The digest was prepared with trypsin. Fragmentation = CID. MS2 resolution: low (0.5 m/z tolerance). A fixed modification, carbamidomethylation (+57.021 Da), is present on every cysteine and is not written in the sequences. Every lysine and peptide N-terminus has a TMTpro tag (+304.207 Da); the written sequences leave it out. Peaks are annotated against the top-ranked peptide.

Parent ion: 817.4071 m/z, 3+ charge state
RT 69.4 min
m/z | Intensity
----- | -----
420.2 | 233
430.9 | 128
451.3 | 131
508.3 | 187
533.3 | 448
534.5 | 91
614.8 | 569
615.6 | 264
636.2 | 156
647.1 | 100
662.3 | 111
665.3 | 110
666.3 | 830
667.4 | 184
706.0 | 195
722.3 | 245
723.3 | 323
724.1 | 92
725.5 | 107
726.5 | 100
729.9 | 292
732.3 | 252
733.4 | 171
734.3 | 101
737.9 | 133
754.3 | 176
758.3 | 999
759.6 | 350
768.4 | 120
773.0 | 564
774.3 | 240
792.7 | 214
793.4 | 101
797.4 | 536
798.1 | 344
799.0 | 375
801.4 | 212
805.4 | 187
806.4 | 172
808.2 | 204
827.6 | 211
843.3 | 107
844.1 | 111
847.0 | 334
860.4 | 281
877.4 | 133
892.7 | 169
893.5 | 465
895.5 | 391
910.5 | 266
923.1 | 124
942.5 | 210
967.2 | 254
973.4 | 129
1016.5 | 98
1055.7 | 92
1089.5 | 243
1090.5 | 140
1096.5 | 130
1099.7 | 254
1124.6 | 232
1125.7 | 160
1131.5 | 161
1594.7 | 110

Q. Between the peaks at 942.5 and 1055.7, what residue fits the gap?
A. Delta = 113.2; match: leucine or isoleucine (L/I) (residue mass 113.1).

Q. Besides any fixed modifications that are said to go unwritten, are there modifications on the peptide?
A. Yes. Modification(s): phosphorylation on S8.

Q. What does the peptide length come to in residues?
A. Its length is 19 residues.

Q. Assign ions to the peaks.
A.
mz,ion
420.2,b1
430.9,y7 2+
451.3,y3
508.3,y4
533.3,b2
534.5,b2 M+1
614.8,y11 2+
636.2,y5
647.1,b10-H3PO4 2+
706.0,y13-H3PO4 2+
723.3,y6
724.1,y6 M+1
758.3,b4
798.1,y15-H3PO4 2+ or y14 2+
847.0,y15 2+
860.4,y7
910.5,y17-H3PO4 2+
923.1,b15-H3PO4 2+
942.5,b6
967.2,y18-H3PO4 2+
973.4,y8
1016.5,y18 2+
1055.7,b7
1089.5,b18-H3PO4 2+
1124.6,b8-H3PO4
1125.7,b8-H3PO4 M+1
1131.5,y10
1594.7,y15-H3PO4

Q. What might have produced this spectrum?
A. DLPQPSLS[Phospho]PASLHSQGFER
Match probability: 98%

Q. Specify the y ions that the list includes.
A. y3, y4, y5, y6, y7, y8, y10, y11, y15 and y18.

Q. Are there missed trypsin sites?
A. The peptide contains none.

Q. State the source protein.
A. Oxysterol-binding protein-related protein 8 (Osbpl8, B9EJ86), residues 58 to 76.

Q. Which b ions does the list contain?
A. b1, b2, b4, b6 and b7.